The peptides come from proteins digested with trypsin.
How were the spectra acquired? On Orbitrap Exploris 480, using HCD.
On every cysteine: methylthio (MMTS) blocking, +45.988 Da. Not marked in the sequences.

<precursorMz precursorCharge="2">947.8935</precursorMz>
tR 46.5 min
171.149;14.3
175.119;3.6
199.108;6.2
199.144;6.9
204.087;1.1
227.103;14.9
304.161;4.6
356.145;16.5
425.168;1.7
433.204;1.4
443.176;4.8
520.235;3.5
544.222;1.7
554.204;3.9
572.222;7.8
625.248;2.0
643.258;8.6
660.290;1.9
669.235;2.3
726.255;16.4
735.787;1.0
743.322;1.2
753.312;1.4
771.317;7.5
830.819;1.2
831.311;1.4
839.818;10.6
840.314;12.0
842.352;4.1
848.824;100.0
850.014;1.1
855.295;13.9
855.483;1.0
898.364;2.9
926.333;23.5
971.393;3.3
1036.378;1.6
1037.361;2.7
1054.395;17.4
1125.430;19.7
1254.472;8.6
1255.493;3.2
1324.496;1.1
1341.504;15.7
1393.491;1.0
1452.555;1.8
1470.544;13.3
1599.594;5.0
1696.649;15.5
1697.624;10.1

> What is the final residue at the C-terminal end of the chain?
Arginine, written R.

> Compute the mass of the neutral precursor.
1893.772 Da, obtained as 2 × (m/z − 1.00728).

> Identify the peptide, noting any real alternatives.
VVPEESEAQAEGCSEER
Reliability: 0.99

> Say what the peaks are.
y15++ at 848.824, y8 at 926.333, y10 at 1125.430, y9 at 1054.395, PEE internal at 356.145, y6 at 726.255, y12 at 1341.504, y15 at 1696.649, PE internal at 227.103, a2 at 171.149, y7 at 855.295, y13 at 1470.544, y15-NH3++ at 840.314, y15-H2O++ at 839.818, y11 at 1254.472, PEESEA internal at 643.258, PEESE internal at 572.222, b2 at 199.144, PE-CO internal at 199.108, y14 at 1599.594, PEES internal at 443.176, y2 at 304.161, y1 at 175.119, y4 at 520.235, y16++ at 898.364, y9-NH3 at 1037.361, y5 at 669.235, y9-H2O at 1036.378, y3 at 433.204

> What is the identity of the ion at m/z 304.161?
The ion at m/z 304.161 is y2, corresponding to the last 2 residues (ER), charge 1+.